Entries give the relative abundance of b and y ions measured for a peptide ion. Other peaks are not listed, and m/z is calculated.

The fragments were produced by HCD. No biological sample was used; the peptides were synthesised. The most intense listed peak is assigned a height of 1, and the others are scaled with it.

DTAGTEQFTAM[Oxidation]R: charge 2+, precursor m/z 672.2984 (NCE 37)
175.12:0.82 "y_1"
217.08:1.00 "b_2"
288.12:0.21 "b_3"
322.15:0.23 "y_2"
345.14:0.29 "b_4"
385.19:0.03 "y_6++"
393.19:0.53 "y_3"
446.19:0.12 "b_5"
449.71:0.01 "y_7++"
494.24:0.81 "y_4"
575.23:0.04 "b_6"
641.31:0.80 "y_5"
703.29:0.01 "b_7"
769.37:0.48 "y_6"
898.41:0.26 "y_7"
999.46:0.11 "y_8"
1056.48:0.20 "y_9"
1127.52:0.05 "y_10"

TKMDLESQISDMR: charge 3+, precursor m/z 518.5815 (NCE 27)
175.12:0.04 "y_1"
230.15:0.07 "b_2"
254.61:0.03 "y_4++"
306.16:0.59 "y_2"
311.15:0.05 "y_5++"
359.68:0.07 "b_6++"
361.19:0.03 "b_3"
403.19:0.05 "b_7++"
418.70:0.03 "y_7++"
421.19:0.14 "y_3"
467.22:0.05 "b_8++"
476.22:0.06 "b_4"
508.22:1.00 "y_4"
589.30:0.15 "b_5"
621.30:0.68 "y_5"
718.34:0.24 "b_6"
749.36:0.12 "y_6"
805.38:0.10 "b_7"
836.39:0.17 "y_7"
933.43:0.34 "b_8"
965.44:0.01 "y_8"

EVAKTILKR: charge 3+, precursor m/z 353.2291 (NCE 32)
175.12:0.81 "y_1"
208.65:0.06 "y_3++"
229.12:0.03 "b_2"
265.19:0.02 "y_4++"
303.21:0.64 "y_2"
315.72:0.07 "y_5++"
379.77:0.11 "y_6++"
415.28:0.15 "y_7++"
416.30:0.95 "y_3"
428.25:0.03 "b_4"
529.30:0.01 "b_5"
529.38:0.34 "y_4"
630.43:1.00 "y_5"
758.52:0.05 "y_6"